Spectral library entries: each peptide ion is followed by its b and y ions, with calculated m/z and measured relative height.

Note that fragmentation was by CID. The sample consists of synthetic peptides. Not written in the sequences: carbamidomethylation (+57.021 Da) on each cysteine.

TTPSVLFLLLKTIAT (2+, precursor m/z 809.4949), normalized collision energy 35
387.187 | 65 "b4"
405.234 | 87 "y4"
486.256 | 22 "b5"
510.329 | 22 "y9^2"
533.329 | 608 "y5"
566.871 | 22 "y10^2"
599.340 | 109 "b6"
607.381 | 195 "b11^2"
616.405 | 87 "y11^2"
646.413 | 369 "y6"
657.905 | 369 "b12^2"
659.921 | 65 "y12^2"
708.447 | 500 "y13^2"
714.447 | 369 "b13^2"
746.408 | 65 "b7"
749.966 | 999 "b14^2"
758.971 | 239 "y14^2"
759.497 | 282 "y7"
859.492 | 109 "b8"
872.582 | 152 "y8"
972.576 | 217 "b9"
1019.650 | 152 "y9"
1085.661 | 348 "b10"
1132.734 | 87 "y10"
1213.755 | 304 "b11"
1314.803 | 348 "b12"
1415.887 | 22 "y13"
1427.887 | 282 "b13"

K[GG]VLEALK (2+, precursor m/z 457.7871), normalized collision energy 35
147.113 | 90 "y1"
260.197 | 80 "y2"
331.234 | 230 "y3"
342.214 | 220 "b2"
573.361 | 999 "y5"
584.340 | 130 "b4"
655.377 | 100 "b5"
672.429 | 120 "y6"
768.461 | 270 "b6"

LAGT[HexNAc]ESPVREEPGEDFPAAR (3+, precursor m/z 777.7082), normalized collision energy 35
246.156 | 10 "y2"
414.246 | 120 "y4"
480.233 | 999 "y9^2"
544.754 | 60 "y10^2"
546.277 | 40 "b4"
561.314 | 390 "y5"
675.320 | 40 "b5"
676.341 | 400 "y6"
687.326 | 340 "y12^2"
735.360 | 50 "b12^2"
736.860 | 30 "y13^2"
762.352 | 30 "b6"
763.870 | 40 "b13^2"
785.386 | 240 "y14^2"
805.384 | 60 "y7"
828.392 | 20 "b14^2"
828.902 | 519 "y15^2"
862.405 | 80 "y8"
885.905 | 80 "b15^2"
893.424 | 360 "y16^2"
959.458 | 709 "y9"
1007.966 | 90 "b17^2"
1045.487 | 10 "y17^2"
1073.998 | 270 "y18^2"
1079.003 | 10 "b19^2"
1088.501 | 10 "y10"
1109.517 | 40 "y19^2"
1114.574 | 10 "b9"
1217.543 | 10 "y11"
1243.616 | 20 "b10"
1372.659 | 120 "b11"
1373.644 | 140 "y12"
1569.766 | 50 "y14"

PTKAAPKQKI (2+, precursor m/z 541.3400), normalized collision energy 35
199.108 | 70 "b2"
260.197 | 80 "y2"
327.203 | 160 "b3"
347.716 | 10 "b7^2"
378.242 | 50 "y7^2"
388.255 | 50 "y3"
398.240 | 180 "b4"
442.290 | 480 "y8^2"
469.277 | 400 "b5"
475.793 | 999 "b9^2"
492.814 | 200 "y9^2"
516.350 | 90 "y4"
566.330 | 30 "b6"
613.403 | 500 "y5"
684.440 | 250 "y6"
694.425 | 120 "b7"
755.477 | 330 "y7"
822.483 | 110 "b8"
883.572 | 160 "y8"
984.620 | 20 "y9"

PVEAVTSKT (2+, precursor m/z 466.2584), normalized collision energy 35
197.128 | 370 "b2"
248.160 | 110 "y2"
268.158 | 20 "y5^2"
303.676 | 20 "y6^2"
326.171 | 240 "b3"
335.193 | 80 "y3"
397.208 | 400 "b4"
406.729 | 350 "b8^2"
417.732 | 60 "y8^2"
436.240 | 260 "y4"
496.277 | 240 "b5"
535.309 | 170 "y5"
597.324 | 150 "b6"
606.346 | 270 "y6"
684.356 | 190 "b7"
735.388 | 999 "y7"
812.451 | 230 "b8"
834.457 | 120 "y8"

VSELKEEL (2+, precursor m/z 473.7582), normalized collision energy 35
187.108 | 350 "b2"
261.145 | 30 "y2"
316.150 | 90 "b3"
343.690 | 40 "b6^2"
380.708 | 50 "y6^2"
390.187 | 70 "y3"
408.211 | 330 "b7^2"
424.224 | 100 "y7^2"
429.234 | 200 "b4"
518.282 | 310 "y4"
557.329 | 40 "b5"
631.366 | 440 "y5"
686.372 | 100 "b6"
760.409 | 999 "y6"
815.415 | 500 "b7"
847.441 | 460 "y7"

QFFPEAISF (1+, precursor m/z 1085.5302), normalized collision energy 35
423.203 | 30 "b3"
437.239 | 30 "y4"
649.298 | 50 "b5"
663.335 | 929 "y6"
720.335 | 280 "b6"
810.403 | 390 "y7"
833.419 | 999 "b7"
920.451 | 330 "b8"

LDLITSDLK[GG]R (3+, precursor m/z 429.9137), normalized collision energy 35
175.119 | 40 "y1"
229.118 | 310 "b2"
265.674 | 60 "y3^2"
323.188 | 50 "y4^2"
342.202 | 180 "b3"
366.704 | 120 "y5^2"
417.257 | 639 "y2"
455.286 | 70 "b4"
473.769 | 290 "y7^2"
530.341 | 999 "y3"
556.334 | 20 "b5"
557.311 | 20 "b9^2"
587.825 | 519 "y9^2"
645.368 | 70 "y4"
732.400 | 50 "y5"
758.393 | 50 "b7"
833.448 | 100 "y6"

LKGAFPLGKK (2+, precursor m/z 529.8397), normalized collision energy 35
242.186 | 190 "b2"
299.208 | 20 "b3"
332.229 | 40 "y3"
370.245 | 30 "b4"
409.250 | 40 "y8^2"
445.313 | 170 "y4"
456.787 | 30 "b9^2"
473.298 | 320 "y9^2"
517.313 | 80 "b5"
542.366 | 150 "y5"
614.366 | 10 "b6"
689.434 | 120 "y6"
727.450 | 50 "b7"
760.472 | 50 "y7"
784.472 | 20 "b8"
817.493 | 999 "y8"
912.567 | 150 "b9"

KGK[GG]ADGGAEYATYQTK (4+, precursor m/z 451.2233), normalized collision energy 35
147.113 | 30 "y1"
186.124 | 30 "b2"
214.634 | 20 "b3^2"
243.461 | 10 "b7^3"
248.160 | 60 "y2"
250.153 | 130 "b4^2"
270.145 | 80 "y4^2"
307.666 | 529 "b5^2"
310.154 | 40 "b9^3"
320.669 | 440 "y5^2"
336.177 | 100 "b6^2"
356.187 | 260 "y6^2"
364.688 | 160 "b7^2"
376.219 | 130 "y3"
388.188 | 949 "b11^3"
400.206 | 90 "b8^2"
421.870 | 609 "b12^3"
428.262 | 999 "b3"
437.719 | 789 "y7^2"
464.728 | 300 "b9^2"
476.225 | 50 "b13^3"
499.299 | 150 "b4"
502.240 | 20 "y8^2"
518.911 | 70 "b14^3"
537.759 | 150 "y9^2"
539.282 | 420 "y4"
546.259 | 949 "b10^2"
552.594 | 549 "b15^3"
566.269 | 20 "y10^2"
581.778 | 579 "b11^2"
594.780 | 50 "y11^2"
614.326 | 120 "b5"
632.302 | 140 "b12^2"
640.330 | 689 "y5"
671.347 | 30 "b6"
711.367 | 80 "y6"
777.863 | 10 "b14^2"
799.406 | 20 "b8"

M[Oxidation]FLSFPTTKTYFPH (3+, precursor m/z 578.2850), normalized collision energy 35
253.130 | 40 "y2"
295.111 | 160 "b2"
396.706 | 30 "y6^2"
400.198 | 20 "y3"
408.195 | 200 "b3"
447.229 | 30 "y7^2"
495.227 | 30 "b4"
497.753 | 30 "y8^2"
535.273 | 50 "b9^2"
546.280 | 200 "y9^2"
563.261 | 100 "y4"
619.814 | 220 "y10^2"
642.296 | 30 "b5"
663.330 | 929 "y11^2"
664.309 | 230 "y5"
667.328 | 10 "b11^2"
719.872 | 999 "y12^2"
739.348 | 20 "b6"
740.863 | 20 "b12^2"
789.389 | 40 "b13^2"
792.404 | 20 "y6"
793.406 | 140 "y13^2"
840.396 | 20 "b7"
893.452 | 10 "y7"
1091.552 | 20 "y9"

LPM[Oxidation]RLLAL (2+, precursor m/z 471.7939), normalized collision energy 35
203.139 | 120 "y2"
211.144 | 20 "b2"
314.186 | 50 "b5^2"
316.223 | 20 "y3"
370.728 | 150 "b6^2"
406.247 | 639 "b7^2"
415.252 | 999 "y7^2"
514.281 | 20 "b4"
585.408 | 40 "y5"
627.365 | 80 "b5"
732.444 | 100 "y6"
740.449 | 270 "b6"
811.486 | 150 "b7"
829.496 | 50 "y7"